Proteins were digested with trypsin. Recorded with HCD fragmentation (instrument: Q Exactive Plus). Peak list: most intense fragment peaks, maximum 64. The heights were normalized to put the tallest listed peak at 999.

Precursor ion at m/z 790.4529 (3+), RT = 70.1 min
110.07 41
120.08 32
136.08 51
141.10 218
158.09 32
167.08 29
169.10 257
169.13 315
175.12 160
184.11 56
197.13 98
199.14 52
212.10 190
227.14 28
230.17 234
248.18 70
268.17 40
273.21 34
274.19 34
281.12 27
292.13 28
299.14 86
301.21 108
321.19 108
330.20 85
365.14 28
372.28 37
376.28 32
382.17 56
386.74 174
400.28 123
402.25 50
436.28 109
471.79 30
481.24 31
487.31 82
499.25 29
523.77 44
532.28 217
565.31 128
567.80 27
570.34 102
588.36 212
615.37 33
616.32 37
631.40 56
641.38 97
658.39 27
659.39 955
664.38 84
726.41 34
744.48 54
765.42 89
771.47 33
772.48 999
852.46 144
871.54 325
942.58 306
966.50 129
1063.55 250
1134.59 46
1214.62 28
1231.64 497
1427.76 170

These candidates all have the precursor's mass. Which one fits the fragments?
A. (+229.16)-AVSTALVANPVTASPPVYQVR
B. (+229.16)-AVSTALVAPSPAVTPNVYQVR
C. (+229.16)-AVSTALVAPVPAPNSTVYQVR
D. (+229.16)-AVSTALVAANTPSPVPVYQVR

C. Ion matches (b and y): 14 for A, 14 for B, 23 for C and 14 for D.

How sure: 0.90
Fragment ions: 136.08 -> Imm-Y, 141.10 -> AP-CO internal, 158.09 -> y1-NH3, 169.10 -> AP internal, 169.13 -> PV-CO internal, 175.12 -> y1, 184.11 -> PN-CO internal, 197.13 -> PV internal, 212.10 -> PN internal, 230.17 -> intact tag, 268.17 -> VAP internal, 273.21 -> a1, 274.19 -> y2, 281.12 -> PNS-H2O internal, 292.13 -> YQ internal, 299.14 -> PNS internal, 301.21 -> b1, 372.28 -> a2, 400.28 -> b2, 402.25 -> y3, 487.31 -> b3, 499.25 -> PNSTV internal, 523.77 -> y9-NH3++, 532.28 -> y9++, 565.31 -> y4, 567.80 -> y10++, 570.34 -> b4-H2O, 588.36 -> b4, 616.32 -> y11++, 631.40 -> a5, 641.38 -> b5-H2O, 659.39 -> b5, 664.38 -> y5, 744.48 -> a6, 765.42 -> y6, 772.48 -> b6, 852.46 -> y7, 871.54 -> b7, 942.58 -> b8, 966.50 -> y8, 1063.55 -> y9, 1134.59 -> y10, 1214.62 -> y11-NH3, 1231.64 -> y11, 1427.76 -> y13